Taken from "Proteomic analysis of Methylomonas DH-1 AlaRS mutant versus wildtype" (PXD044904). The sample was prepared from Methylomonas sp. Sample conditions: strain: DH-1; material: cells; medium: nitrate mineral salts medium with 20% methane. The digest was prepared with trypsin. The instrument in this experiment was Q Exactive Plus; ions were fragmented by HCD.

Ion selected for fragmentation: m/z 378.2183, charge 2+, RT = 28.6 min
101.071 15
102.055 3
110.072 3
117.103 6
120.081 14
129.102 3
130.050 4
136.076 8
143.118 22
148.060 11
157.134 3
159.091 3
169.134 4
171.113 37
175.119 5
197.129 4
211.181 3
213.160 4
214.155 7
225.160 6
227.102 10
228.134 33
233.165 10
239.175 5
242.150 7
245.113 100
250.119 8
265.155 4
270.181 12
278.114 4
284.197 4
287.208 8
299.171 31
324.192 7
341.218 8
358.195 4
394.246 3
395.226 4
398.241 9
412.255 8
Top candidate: VAVQLPE
Probability correct: 0.98
Modified residues: none
Formula: C34H58N8O11
Theoretical neutral mass: 754.4225 Da
Error: -0.6 ppm
Matched intensity: 73%
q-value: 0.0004
Fragment matches:
101.071 15 imm. Q
102.055 3 imm. E
110.072 3 unknown
117.103 6 unknown
120.081 14 unknown
129.102 3 unknown
130.050 4 y1-H2O+
136.076 8 unknown
143.118 22 a2+
148.060 11 y1+
157.134 3 unknown
159.091 3 unknown
169.134 4 unknown
171.113 37 b2+
175.119 5 unknown
197.129 4 unknown
211.181 3 unknown
213.160 4 unknown
214.155 7 int QL-CO
225.160 6 unknown
227.102 10 y2-H2O+
228.134 33 int VQ
233.165 10 unknown
239.175 5 unknown
242.150 7 int QL
245.113 100 y2+
250.119 8 unknown
265.155 4 unknown
270.181 12 b3+
278.114 4 unknown
284.197 4 unknown
287.208 8 unknown
299.171 31 int AVQ
324.192 7 unknown
341.218 8 int VQL
358.195 4 y3+
394.246 3 unknown
395.226 4 unknown
398.241 9 b4+
412.255 8 int AVQL